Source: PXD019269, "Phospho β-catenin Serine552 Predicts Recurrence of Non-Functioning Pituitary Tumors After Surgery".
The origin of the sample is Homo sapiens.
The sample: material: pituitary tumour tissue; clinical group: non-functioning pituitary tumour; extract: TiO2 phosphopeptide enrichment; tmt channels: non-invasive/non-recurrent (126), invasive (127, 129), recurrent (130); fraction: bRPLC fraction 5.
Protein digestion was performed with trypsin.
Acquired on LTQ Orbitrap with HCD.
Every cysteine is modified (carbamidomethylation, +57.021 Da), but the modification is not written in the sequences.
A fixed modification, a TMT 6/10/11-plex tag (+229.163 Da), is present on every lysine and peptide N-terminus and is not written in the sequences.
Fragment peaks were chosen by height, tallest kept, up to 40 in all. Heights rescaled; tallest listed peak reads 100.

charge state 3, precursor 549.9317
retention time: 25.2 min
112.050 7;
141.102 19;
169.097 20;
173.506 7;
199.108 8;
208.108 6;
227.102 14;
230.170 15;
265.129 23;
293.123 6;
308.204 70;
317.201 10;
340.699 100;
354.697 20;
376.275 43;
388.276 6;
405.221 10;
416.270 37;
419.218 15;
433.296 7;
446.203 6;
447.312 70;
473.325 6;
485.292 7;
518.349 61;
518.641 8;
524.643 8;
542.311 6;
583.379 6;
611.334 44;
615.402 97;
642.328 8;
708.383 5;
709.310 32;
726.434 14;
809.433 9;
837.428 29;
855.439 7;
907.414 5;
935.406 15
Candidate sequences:
* SVS[Phospho]GS[Phospho]PEPAAK | very strong, 99%
Mass error: +0.5 ppm
Matched intensity: 61%
Bonds covered: 6 of 10
Source protein: Serine/arginine repetitive matrix protein 1 (SRRM1, Q8IYB3)
Taxon: Homo sapiens
What each peak is:
112.050 7 none;
141.102 19 int(PA-CO);
169.097 20 int(PA);
173.506 7 none;
199.108 8 int(PE-CO);
208.108 6 none;
227.102 14 int(PE);
230.170 15 intact tag;
265.129 23 none;
293.123 6 none;
308.204 70 y4²⁺;
317.201 10 b1;
340.699 100 none;
354.697 20 none;
376.275 43 y1;
388.276 6 a2;
405.221 10 none;
416.270 37 b2;
419.218 15 none;
433.296 7 none;
446.203 6 none;
447.312 70 y2;
473.325 6 none;
485.292 7 b3-H3PO4;
518.349 61 y3;
518.641 8 none;
524.643 8 none;
542.311 6 b4-H3PO4;
583.379 6 none;
611.334 44 none;
615.402 97 y4;
642.328 8 none;
708.383 5 none;
709.310 32 b5-H3PO4;
726.434 14 y5-H2O;
809.433 9 none;
837.428 29 none;
855.439 7 none;
907.414 5 none;
935.406 15 b7-H3PO4